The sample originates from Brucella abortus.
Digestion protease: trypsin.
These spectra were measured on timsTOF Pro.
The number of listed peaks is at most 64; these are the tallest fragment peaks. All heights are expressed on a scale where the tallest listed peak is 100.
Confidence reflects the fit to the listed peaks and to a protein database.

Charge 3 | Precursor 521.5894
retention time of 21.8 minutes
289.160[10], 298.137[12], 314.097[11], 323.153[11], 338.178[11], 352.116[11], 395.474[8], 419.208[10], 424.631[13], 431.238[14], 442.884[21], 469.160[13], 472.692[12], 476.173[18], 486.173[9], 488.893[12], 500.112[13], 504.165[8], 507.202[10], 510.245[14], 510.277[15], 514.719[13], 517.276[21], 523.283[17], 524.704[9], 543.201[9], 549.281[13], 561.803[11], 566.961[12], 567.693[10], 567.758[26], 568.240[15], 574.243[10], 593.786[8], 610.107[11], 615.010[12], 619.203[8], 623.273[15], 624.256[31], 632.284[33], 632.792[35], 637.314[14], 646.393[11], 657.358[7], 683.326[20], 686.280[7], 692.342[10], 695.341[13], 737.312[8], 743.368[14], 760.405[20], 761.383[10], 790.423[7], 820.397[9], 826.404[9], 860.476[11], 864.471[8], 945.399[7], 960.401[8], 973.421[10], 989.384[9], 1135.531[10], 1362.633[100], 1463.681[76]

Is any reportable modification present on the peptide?
Yes. To report: carbamidomethylation on C6.

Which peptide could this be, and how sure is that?
VTVEDC[Carbamidomethyl]VDKVENR
Confidence in the match: very strong, 99%

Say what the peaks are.
1362.633 (y11) | 1463.681 (y12) | 632.284 (y10 2+) | 567.758 (y9 2+) | 517.276 (y4) | 760.405 (y6) | 623.273 (y10-H2O 2+) | 510.245 (y8 2+) | 743.368 (y6-NH3) | 289.160 (y2) | 686.280 (b6-H2O)